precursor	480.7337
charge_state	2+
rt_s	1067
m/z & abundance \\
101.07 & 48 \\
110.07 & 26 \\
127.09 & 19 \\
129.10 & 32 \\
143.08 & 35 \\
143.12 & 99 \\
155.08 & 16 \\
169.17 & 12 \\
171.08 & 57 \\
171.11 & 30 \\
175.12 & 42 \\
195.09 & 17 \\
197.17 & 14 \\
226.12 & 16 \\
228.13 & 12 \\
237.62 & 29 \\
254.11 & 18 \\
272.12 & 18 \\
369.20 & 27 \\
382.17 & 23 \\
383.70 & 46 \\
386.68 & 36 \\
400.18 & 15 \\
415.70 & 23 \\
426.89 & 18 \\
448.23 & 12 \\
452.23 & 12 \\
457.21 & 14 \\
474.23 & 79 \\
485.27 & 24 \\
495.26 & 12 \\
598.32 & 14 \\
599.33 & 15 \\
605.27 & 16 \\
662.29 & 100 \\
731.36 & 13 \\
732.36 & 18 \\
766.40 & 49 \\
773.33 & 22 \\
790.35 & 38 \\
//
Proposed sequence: GLQGMP[+15.9949]GER (confidence 99%)
Modifications: oxidation on P6
Formula: C38H65N13O14S
Theoretical neutral mass: 959.4495 Da
Precursor mass error: +3.5 ppm
Share of listed intensity explained: 56%
Backbone bonds with an ion: 6 of 8
Termini: one end was not made by the enzyme
Annotation: 662.29 is y6, 143.12 is a2, 474.23 is y4, 171.08 is int P[+15.9949]G, 101.07 is imm(Q), 175.12 is y1, 790.35 is y7, 386.68 is y7-H2O(2+), 143.08 is int P[+15.9949]G-CO, 171.11 is b2, 237.62 is y4(2+), 773.33 is y7-NH3, 605.27 is y5, 457.21 is y4-NH3, 452.23 is y8(2+)

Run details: The sample: organism: Panthera tigris; material: bone; setting: modern museum specimen; extract: ammonium bicarbonate extraction, trypsin digestion. Digestion enzyme: trypsin. How were the spectra acquired? On Orbitrap Exploris 480, using HCD.